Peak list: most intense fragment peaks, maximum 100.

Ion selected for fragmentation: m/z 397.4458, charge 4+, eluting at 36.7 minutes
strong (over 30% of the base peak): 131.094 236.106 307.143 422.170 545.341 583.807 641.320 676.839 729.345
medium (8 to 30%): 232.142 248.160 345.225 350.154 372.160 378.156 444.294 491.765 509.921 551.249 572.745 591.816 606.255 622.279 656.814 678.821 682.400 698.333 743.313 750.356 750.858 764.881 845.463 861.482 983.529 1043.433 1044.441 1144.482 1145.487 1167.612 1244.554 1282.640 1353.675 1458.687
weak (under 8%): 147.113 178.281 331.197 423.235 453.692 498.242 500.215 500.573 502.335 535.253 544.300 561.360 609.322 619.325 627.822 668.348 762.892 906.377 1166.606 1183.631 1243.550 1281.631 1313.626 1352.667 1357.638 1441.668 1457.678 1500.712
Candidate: AM[+15.9949]ADSPHYHTVLTK - very strong, 99%
Formula: C69H107N19O22S | Monoisotopic mass: 1585.7559 Da | Error: -1.1 ppm | Intensity explained: 78% | Protein: Cystathionine beta-synthase (Cbs, Q91WT9) | Position in protein: 56-69 | Species: Mus musculus | Order taken from the database: S5-P6
Peak assignments: 131.09 -> z1, 147.11 -> y1, 232.14 -> z2, 236.11 -> c2, 248.16 -> y2, 307.14 -> c3, 345.23 -> z3, 372.16 -> c7++, 422.17 -> c4, 423.24 -> z7++, 444.29 -> z4, 453.69 -> c8++, 491.77 -> z8++, 500.57 -> z13+++, 545.34 -> z5, 561.36 -> y5, 572.75 -> c10++, 583.81 -> z10++, 606.26 -> c6, 622.28 -> c11++, 641.32 -> z11++, 676.84 -> z12++, 678.82 -> c12++, 682.40 -> z6, 729.35 -> c13++, 743.31 -> c7, 750.36 -> z13++, 750.86 -> z13++ 13C, 845.46 -> z7, 861.48 -> y7, 906.38 -> c8, 983.53 -> z8+H, 1043.43 -> c9, 1144.48 -> c10, 1145.49 -> c10 13C, 1166.61 -> z10, 1167.61 -> z10+H, 1243.55 -> c11, 1281.63 -> z11, 1282.64 -> z11+H, 1352.67 -> z12, 1353.68 -> z12+H, 1457.68 -> c13, 1500.71 -> z13+H

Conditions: The sample analysed here came from Mus musculus. The sample was digested using trypsin. Measured on LTQ Orbitrap (ETD).